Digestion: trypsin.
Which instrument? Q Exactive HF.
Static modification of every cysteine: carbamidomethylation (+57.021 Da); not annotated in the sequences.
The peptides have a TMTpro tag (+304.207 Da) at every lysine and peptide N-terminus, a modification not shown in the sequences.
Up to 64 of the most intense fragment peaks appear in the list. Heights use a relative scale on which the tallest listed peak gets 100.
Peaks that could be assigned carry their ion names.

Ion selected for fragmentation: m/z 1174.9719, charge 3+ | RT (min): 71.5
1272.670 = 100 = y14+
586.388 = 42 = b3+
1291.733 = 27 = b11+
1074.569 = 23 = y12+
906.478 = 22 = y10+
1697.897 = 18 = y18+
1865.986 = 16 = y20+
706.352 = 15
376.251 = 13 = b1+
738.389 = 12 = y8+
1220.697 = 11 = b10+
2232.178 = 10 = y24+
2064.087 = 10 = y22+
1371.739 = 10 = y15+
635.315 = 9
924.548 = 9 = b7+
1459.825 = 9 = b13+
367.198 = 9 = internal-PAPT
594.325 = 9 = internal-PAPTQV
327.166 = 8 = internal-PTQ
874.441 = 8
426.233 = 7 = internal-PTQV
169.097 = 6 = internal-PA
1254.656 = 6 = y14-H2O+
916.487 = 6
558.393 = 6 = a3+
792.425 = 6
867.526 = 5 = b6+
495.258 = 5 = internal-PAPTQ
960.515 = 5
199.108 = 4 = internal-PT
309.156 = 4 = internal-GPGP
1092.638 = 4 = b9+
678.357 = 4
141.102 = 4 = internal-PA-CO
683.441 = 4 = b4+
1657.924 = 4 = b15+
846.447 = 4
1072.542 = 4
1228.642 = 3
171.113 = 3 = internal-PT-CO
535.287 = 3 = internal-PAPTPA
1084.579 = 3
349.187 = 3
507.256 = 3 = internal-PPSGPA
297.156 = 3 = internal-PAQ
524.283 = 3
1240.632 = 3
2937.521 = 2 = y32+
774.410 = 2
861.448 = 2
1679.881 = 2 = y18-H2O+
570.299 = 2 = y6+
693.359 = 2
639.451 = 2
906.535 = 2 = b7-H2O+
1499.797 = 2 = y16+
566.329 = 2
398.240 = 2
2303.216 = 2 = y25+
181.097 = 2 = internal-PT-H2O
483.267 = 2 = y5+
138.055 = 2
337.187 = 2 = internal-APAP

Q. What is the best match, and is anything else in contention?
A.
#1 APLPPSGPAQAPAPTPAPTQVPTPAPAPASGPGPR | high

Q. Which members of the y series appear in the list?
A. y5, y6, y8, y10, y12, y14, y15, y16, y18, y20, y22, y24, y25 and y32.

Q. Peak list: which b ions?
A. b1, b3, b4, b6, b7, b9, b10, b11, b13 and b15.

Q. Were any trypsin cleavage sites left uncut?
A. Zero missed sites.